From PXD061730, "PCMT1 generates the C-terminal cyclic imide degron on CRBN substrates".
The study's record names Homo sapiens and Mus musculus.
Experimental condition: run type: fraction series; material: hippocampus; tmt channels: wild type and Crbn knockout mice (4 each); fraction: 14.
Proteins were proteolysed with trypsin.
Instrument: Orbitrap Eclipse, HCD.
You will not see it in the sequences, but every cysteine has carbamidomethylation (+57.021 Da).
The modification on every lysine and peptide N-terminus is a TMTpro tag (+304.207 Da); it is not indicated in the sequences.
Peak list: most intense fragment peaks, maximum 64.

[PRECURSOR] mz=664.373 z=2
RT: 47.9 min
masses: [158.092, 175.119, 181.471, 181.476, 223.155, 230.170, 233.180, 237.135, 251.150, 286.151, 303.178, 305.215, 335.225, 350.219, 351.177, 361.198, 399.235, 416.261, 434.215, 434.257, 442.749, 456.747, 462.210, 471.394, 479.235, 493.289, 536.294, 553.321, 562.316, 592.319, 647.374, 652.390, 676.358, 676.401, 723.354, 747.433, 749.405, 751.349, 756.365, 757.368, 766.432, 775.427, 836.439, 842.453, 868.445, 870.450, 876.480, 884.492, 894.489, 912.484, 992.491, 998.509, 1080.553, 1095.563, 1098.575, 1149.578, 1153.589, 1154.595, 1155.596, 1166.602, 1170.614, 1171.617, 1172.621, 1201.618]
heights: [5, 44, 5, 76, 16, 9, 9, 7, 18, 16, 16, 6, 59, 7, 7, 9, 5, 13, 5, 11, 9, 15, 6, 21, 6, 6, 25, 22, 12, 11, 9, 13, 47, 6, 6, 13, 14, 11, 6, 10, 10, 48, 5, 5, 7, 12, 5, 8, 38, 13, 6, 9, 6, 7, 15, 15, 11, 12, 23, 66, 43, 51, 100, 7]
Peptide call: EQNVHIQR
Chance of being right: 99%
Modifications: only the fixed ones
Chemical formula: C50[13C]7H95N17[15N]2O17
Monoisotopic mass: 1326.7329 Da
Cleavages seen: 7 of 7
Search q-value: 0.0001
Precursor neutral mass: 1326.731 Da
Residues whose order the peaks leave open: none
Interpreted peaks: 775.43 -> b4, 676.36 -> b3, 175.12 -> y1, 894.49 -> y7, 536.29 -> y4-NH3, 553.32 -> y4, 286.15 -> y2-NH3, 303.18 -> y2, 456.75 -> b5++, 749.41 -> y6-NH3, 912.48 -> b5, 652.39 -> y5, 747.43 -> a4, 416.26 -> y3, 562.32 -> b2, 434.26 -> b1, 766.43 -> y6, 884.49 -> a5, 351.18 -> internal NVH, 350.22 -> internal VHI, 479.24 -> internal QNVH, 305.22 -> tag ion, 399.24 -> y3-NH3, 158.09 -> y1-NH3